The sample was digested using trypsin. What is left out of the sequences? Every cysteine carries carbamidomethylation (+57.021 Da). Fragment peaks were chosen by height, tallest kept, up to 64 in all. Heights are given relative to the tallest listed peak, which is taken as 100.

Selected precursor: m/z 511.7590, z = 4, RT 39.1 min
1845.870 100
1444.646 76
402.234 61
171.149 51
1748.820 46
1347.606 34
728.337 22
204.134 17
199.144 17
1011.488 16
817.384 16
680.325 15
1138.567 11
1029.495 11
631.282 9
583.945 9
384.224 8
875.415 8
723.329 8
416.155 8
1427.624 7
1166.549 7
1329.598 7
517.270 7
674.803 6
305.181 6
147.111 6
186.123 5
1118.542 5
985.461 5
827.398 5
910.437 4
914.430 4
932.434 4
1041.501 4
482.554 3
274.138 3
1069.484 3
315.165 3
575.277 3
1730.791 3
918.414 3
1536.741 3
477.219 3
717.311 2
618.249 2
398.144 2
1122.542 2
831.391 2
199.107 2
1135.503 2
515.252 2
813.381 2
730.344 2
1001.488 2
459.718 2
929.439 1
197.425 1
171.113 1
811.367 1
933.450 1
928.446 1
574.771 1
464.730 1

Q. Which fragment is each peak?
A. [(147.111, "y1"), (171.113, "PT-CO internal"), (171.149, "a2"), (186.123, "y2-H2O"), (199.107, "PT internal"), (199.144, "b2"), (204.134, "y2"), (305.181, "y3"), (384.224, "y4-H2O"), (402.234, "y4"), (416.155, "HYD internal"), (459.718, "y8 2+"), (631.282, "PDRFD internal"), (680.325, "y6"), (728.337, "PPDRFD internal"), (813.381, "b14-NH3 2+"), (817.384, "y7"), (914.430, "y16-H2O 2+"), (1118.542, "y10"), (1536.741, "y13"), (1748.820, "y15"), (1845.870, "y16")]

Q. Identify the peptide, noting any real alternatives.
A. VVPPDRFDVTTHYDPTGK
Reliability: very high, 99%

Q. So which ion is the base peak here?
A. mz=1845.870; ion=y16; description=the last 16 residues (PPDRFDVTTHYDPTGK), charge 1+